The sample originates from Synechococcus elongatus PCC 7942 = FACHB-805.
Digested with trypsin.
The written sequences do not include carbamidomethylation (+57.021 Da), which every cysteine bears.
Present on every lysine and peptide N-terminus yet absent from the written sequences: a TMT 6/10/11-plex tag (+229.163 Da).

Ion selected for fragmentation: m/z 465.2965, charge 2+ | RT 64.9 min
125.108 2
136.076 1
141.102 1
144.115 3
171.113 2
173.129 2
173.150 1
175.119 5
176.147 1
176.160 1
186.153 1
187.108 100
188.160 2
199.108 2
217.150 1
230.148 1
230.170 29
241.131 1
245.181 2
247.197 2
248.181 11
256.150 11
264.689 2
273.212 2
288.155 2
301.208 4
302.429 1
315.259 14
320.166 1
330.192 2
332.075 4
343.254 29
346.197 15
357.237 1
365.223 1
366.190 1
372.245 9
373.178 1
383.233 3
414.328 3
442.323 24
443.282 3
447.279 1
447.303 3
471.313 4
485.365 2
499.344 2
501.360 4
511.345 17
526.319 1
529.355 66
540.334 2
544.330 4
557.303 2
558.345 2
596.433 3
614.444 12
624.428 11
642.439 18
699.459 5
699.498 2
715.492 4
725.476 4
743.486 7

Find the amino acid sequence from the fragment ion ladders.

Taking the precursor at m/z 465.2965 with its charge of 2+, we get a neutral mass of 928.578 Da.

b series from the N-terminal end, starting value H+ (1.007):
b1 343.254: +342.247 = L/I with the terminal +229.16
b2 442.323: +99.069 = V
b3 529.355: +87.032 = S
b4 642.439: +113.084 = L/I
b5 743.486: +101.047 = T
From: last b ion; to: whole peptide (MH+ - H2O); difference: 168.09 = tentatively A + P, order unknown

These steps get as far as LVSLT<168.09>, leaving the gaps open. Mass does not tell L from I, so L stands for either.

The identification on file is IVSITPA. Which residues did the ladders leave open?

168.09: PA, 168.090 by calculation
Total: 928.580 Da calculated, 928.578 Da from the precursor.

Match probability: 95%
Matched peaks:
187.108  y2+
288.155  y3+
343.254  b1+
442.323  b2+
529.355  b3+
642.439  b4+
743.486  b5+
383.233  y4-H2O+
511.345  b3-H2O+
624.428  b4-H2O+
725.476  b5-H2O+
315.259  a1+
414.328  a2+
501.360  a3+
614.444  a4+
715.492  a5+
171.113  int TP-CO
199.108  int TP
230.170  whole tag